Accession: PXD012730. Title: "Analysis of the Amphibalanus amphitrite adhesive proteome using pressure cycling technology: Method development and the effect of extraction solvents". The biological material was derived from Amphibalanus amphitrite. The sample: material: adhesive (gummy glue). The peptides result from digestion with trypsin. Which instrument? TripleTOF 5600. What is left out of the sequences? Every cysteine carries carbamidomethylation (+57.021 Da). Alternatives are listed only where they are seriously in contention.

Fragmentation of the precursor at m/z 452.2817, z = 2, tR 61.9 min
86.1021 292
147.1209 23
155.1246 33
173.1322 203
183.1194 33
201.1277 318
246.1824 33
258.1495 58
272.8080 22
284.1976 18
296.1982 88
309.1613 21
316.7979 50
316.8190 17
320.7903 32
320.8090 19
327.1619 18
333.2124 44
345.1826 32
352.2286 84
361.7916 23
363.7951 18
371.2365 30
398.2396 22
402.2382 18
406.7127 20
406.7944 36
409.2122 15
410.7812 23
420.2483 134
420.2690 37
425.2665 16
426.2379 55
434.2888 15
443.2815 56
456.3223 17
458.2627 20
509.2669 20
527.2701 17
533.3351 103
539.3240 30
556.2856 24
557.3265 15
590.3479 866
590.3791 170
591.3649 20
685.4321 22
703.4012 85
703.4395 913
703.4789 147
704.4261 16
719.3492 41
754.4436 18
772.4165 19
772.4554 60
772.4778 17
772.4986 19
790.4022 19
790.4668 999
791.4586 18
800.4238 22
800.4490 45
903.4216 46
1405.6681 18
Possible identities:
1) LSLGLSSVK, probability 99%
Molecular formula: C40H74N10O13
Backbone bonds with an ion: 7 of 8
Order not shown by the fragments: V8-K9
Peaks accounted for:
86.1021 292 unknown
147.1209 23 unknown
155.1246 33 unknown
173.1322 203 a2+
183.1194 33 b2-H2O+
201.1277 318 b2+
246.1824 33 y2+
258.1495 58 int. SLG
272.8080 22 unknown
284.1976 18 int. LGL
296.1982 88 b3-H2O+
309.1613 21 unknown
316.7979 50 unknown
316.8190 17 unknown
320.7903 32 unknown
320.8090 19 unknown
327.1619 18 unknown
333.2124 44 y3+
345.1826 32 int. GLSS
352.2286 84 y7++
361.7916 23 unknown
363.7951 18 unknown
371.2365 30 b4+
398.2396 22 unknown
402.2382 18 y4-H2O+
406.7127 20 unknown
406.7944 36 unknown
409.2122 15 unknown
410.7812 23 unknown
420.2483 134 y4+
420.2690 37 unknown
425.2665 16 unknown
426.2379 55 unknown
434.2888 15 unknown
443.2815 56 prec-H2O++
456.3223 17 unknown
458.2627 20 unknown
509.2669 20 unknown
527.2701 17 unknown
533.3351 103 y5+
539.3240 30 unknown
556.2856 24 unknown
557.3265 15 unknown
590.3479 866 y6+
590.3791 170 unknown
591.3649 20 unknown
685.4321 22 y7-H2O+
703.4012 85 unknown
703.4395 913 y7+
703.4789 147 unknown
704.4261 16 unknown
719.3492 41 unknown
754.4436 18 unknown
772.4165 19 unknown
772.4554 60 y8-H2O+
772.4778 17 unknown
772.4986 19 unknown
790.4022 19 unknown
790.4668 999 y8+
791.4586 18 y8+ isotope
800.4238 22 unknown
800.4490 45 unknown
903.4216 46 unknown
1405.6681 18 unknown